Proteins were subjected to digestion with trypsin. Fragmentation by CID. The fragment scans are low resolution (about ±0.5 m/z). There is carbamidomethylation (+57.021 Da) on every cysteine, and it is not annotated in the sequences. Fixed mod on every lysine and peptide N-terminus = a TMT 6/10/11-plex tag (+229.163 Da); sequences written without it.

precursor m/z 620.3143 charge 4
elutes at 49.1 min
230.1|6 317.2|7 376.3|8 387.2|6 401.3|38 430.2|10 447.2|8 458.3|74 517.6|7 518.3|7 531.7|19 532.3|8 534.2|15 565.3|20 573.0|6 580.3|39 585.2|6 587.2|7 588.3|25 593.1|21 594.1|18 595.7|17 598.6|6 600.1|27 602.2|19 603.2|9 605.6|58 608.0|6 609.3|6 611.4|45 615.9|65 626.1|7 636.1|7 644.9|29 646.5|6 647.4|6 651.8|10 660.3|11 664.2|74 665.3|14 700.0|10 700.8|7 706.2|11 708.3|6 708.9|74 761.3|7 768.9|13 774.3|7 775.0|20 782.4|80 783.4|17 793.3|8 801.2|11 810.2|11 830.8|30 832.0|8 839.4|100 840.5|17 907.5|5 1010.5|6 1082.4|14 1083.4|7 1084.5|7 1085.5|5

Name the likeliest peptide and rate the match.
MGFVHNFQESNSLRPVACR [near certain]

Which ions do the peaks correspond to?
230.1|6[?] 317.2|7[?] 376.3|8[?] 387.2|6[?] 401.3|38[b5²⁺] 430.2|10[y11³⁺] 447.2|8[?] 458.3|74[b6²⁺] 517.6|7[?] 518.3|7[?] 531.7|19[b7²⁺] 532.3|8[?] 534.2|15[?] 565.3|20[b3] 573.0|6[?] 580.3|39[y10²⁺] 585.2|6[y5-NH3] 587.2|7[?] 588.3|25[?] 593.1|21[?] 594.1|18[?] 595.7|17[b8²⁺] 598.6|6[?] 600.1|27[?] 602.2|19[y5] 603.2|9[y5+i] 605.6|58[y15³⁺] 608.0|6[?] 609.3|6[?] 611.4|45[?] 615.9|65[precursor-H2O⁴⁺] 626.1|7[?] 636.1|7[?] 644.9|29[y11²⁺] 646.5|6[?] 647.4|6[?] 651.8|10[?] 660.3|11[b9²⁺] 664.2|74[b4] 665.3|14[b4+i] 700.0|10[y12-H2O²⁺] 700.8|7[?] 706.2|11[?] 708.3|6[?] 708.9|74[y12²⁺] 761.3|7[?] 768.9|13[b18³⁺] 774.3|7[?] 775.0|20[?] 782.4|80[y13²⁺] 783.4|17[?] 793.3|8[?] 801.2|11[b5] 810.2|11[?] 830.8|30[?] 832.0|8[?] 839.4|100[y14²⁺] 840.5|17[?] 907.5|5[?] 1010.5|6[?] 1082.4|14[?] 1083.4|7[?] 1084.5|7[?] 1085.5|5[?]

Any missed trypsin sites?
None.

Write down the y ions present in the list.
y5, y10, y11, y12, y13, y14 and y15.

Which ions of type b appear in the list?
b3, b4, b5, b6, b7, b8, b9 and b18.

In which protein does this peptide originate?
RAS guanyl-releasing protein 2 (Rasgrp2, Q9QUG9), residues 495 to 513.